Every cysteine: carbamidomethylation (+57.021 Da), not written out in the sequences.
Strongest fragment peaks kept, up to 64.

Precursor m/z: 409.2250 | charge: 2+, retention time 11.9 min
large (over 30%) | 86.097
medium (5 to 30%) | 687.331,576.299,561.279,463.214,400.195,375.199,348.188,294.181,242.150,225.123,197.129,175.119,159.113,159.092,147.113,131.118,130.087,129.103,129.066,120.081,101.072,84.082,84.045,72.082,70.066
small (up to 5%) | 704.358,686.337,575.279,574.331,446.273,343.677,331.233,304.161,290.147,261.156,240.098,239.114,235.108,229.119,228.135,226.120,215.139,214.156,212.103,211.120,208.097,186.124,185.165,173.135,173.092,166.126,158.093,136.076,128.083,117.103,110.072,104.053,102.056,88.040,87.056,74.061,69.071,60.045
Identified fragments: 147.113 is y1 +K | 261.156 is y2 +N | 348.188 is y3 +S | 463.214 is y4 +D | 576.299 is y5 +L | 704.358 is y6 +Q | 242.150 is b2 +IQ | 129.103 is y1-H2O | 130.087 is y1-NH3 | 687.331 is y6-NH3 | 343.677 is y6-H2O^2+ | 225.123 is b2-NH3 | 214.156 is a2 | 229.119 is int LD | 60.045 is Imm-S | 84.045 is Imm-Q-NH3 | 84.082 is Imm-K-NH3 | 86.097 is Imm-L/I | 87.056 is Imm-N | 88.040 is Imm-D | 101.072 is Imm-Q
Likeliest peptide: IQLDSNK
Confidence in the match: near certain
Also possible: nothing close
Modifications: none
Monoisotopic mass: 816.4341 Da
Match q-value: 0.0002
Observed mass: 816.435 Da
Residues whose order the peaks leave open: none

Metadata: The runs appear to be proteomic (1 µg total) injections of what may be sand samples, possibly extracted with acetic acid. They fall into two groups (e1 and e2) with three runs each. Digested with trypsin. Precursor fragmentation: HCD.